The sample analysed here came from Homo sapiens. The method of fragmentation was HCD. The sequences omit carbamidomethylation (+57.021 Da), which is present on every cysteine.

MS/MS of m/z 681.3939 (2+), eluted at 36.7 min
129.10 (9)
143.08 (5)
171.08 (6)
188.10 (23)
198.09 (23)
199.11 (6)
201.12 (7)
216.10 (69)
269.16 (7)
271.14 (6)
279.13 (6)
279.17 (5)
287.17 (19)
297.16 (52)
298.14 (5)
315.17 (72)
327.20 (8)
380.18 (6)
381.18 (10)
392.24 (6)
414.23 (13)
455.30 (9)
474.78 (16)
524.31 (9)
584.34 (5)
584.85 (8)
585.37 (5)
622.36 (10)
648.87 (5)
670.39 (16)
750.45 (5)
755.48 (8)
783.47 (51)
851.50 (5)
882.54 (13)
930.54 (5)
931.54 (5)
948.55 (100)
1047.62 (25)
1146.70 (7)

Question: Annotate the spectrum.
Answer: a2 = 188.10 | b2-18 = 198.09 | int(PT) = 199.11 | int(TV) = 201.12 | b2 = 216.10 | y2 = 279.17 | a3 = 287.17 | b3-18 = 297.16 | b3-17 = 298.14 | b3 = 315.17 | int(PTK) = 327.20 | b4 = 414.23 | int(PTKK) = 455.30 | y8^2+ = 474.78 | y9^2+ = 524.31 | y5 = 622.36 | int(PTKKSQ) = 670.39 | y6 = 750.45 | y7 = 851.50 | y8-18 = 930.54 | y8-18 isotope = 931.54 | y8 = 948.55 | y9 = 1047.62 | y10 = 1146.70

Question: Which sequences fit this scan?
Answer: NTVVPTKKSQIF
How sure: 0.99

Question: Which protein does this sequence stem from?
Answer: Endoplasmic reticulum chaperone BiP (HSPA5, P11021), residues 440 to 451.